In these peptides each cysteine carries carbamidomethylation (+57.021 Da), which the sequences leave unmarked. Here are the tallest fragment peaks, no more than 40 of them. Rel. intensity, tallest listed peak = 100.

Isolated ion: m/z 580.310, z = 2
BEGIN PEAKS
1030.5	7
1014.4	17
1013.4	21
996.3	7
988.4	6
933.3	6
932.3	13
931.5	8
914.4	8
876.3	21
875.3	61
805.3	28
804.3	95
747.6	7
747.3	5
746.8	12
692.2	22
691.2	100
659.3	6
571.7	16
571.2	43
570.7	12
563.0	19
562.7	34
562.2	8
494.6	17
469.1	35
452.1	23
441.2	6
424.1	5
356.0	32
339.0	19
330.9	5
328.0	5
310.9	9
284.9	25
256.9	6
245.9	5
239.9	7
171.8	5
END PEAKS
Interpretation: GNLAIDGCIVK
Match confidence: confident, 99%
Next best: none
Mods: only the fixed ones
Intensity explained: 77%
Bond coverage: 6 of 10
Precursor neutral mass: 1158.605 Da
Marked peaks:
* 245.9 = y2
* 256.9 = a3
* 284.9 = b3
* 328.0 = a4
* 339.0 = b4-NH3
* 356.0 = b4
* 441.2 = a5
* 452.1 = b5-NH3
* 469.1 = b5
* 494.6 = y9++
* 571.2 = parent-H2O++
* 691.2 = y6
* 692.2 = y6 iso1
* 804.3 = y7
* 805.3 = y7 iso1
* 875.3 = y8
* 876.3 = y8 iso1
* 914.4 = b9
* 988.4 = y9
* 996.3 = b10-NH3
* 1013.4 = b10
* 1014.4 = b10 iso1

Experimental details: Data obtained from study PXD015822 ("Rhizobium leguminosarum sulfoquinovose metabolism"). In terms of species, the sample is from Rhizobium cf. leguminosarum. Sample details: material: whole cell lysate; treatment: sulfoquinovose. The proteins had been digested by trypsin. The instrument was LTQ Orbitrap Elite, and the fragmentation method was CID. MS2 resolution: low (0.5 m/z tolerance).